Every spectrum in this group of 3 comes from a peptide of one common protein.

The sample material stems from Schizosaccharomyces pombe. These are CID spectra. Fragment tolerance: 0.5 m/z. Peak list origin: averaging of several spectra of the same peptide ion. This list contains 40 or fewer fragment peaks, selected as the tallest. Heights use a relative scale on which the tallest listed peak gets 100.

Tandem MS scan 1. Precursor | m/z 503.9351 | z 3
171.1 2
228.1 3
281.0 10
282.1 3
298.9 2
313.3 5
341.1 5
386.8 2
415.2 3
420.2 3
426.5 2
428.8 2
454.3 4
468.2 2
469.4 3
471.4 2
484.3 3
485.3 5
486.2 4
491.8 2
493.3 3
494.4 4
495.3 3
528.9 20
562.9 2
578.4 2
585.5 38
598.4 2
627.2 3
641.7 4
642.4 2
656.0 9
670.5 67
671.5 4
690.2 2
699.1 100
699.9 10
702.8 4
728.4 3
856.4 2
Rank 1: IGGLIAEQSEHVEK [99%]
Assigned peaks: b2 (171.1), b3 (228.1), b4 (341.1), b5 (454.3), y8(2+) (493.3), y9(2+) (528.9), y10(2+) (585.5), y12(2+) (670.5), y13(2+) (699.1), y6 (728.4), y7 (856.4)

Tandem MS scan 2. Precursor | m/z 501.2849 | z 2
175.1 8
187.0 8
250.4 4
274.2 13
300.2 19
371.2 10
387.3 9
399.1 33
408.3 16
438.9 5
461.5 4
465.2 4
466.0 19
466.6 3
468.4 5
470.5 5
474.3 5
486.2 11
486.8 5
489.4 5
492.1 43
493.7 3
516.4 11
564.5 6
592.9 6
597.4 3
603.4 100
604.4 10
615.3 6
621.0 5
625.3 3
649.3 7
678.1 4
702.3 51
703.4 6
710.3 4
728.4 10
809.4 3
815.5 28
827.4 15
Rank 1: GELVSEIVR [99%]
Assigned peaks: y1 (175.1), b2 (187.0), y2 (274.2), b3 (300.2), a4 (371.2), y3 (387.3), b4 (399.1), y7(2+) (408.3), b5 (486.2), prec-H2O(2+) (492.1), y4 (516.4), b6-H2O (597.4), y5 (603.4), y5+i (604.4), b6 (615.3), y6 (702.3), y6+i (703.4), b7-H2O (710.3), b7 (728.4), b8-H2O (809.4), y7 (815.5), b8 (827.4)

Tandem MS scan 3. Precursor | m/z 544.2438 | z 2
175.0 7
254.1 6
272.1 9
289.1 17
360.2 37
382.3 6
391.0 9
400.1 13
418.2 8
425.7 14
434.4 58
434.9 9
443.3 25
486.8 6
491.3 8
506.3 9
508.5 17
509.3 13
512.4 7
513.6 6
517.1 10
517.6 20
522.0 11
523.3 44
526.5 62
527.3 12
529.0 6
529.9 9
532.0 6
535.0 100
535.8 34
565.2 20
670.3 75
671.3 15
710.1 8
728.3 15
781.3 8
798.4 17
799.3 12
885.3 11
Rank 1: DSSQFYANR [99%]
Assigned peaks: b3-H2O or y2-NH3 (272.1), y2 (289.1), y3 (360.2), b4-H2O (400.1), b4 (418.2), y7-H2O(2+) (434.4), y7(2+) (443.3), y8(2+) (486.8), y4-NH3 (506.3), y4 (523.3), prec-H2O(2+) (535.0), b5 (565.2), y5 (670.3), y5+i (671.3), b6 (728.3), b7-H2O or y6-NH3 (781.3), y6 (798.4), y7 (885.3)

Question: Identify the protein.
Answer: Adenylyl cyclase-associated protein (cap1, P36621).

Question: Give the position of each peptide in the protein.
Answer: IGGLIAEQSEHVEK (127-140), DSSQFYANR (223-231), GELVSEIVR (541-549).

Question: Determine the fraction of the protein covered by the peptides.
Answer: A total of 32 of 551 residues (6%).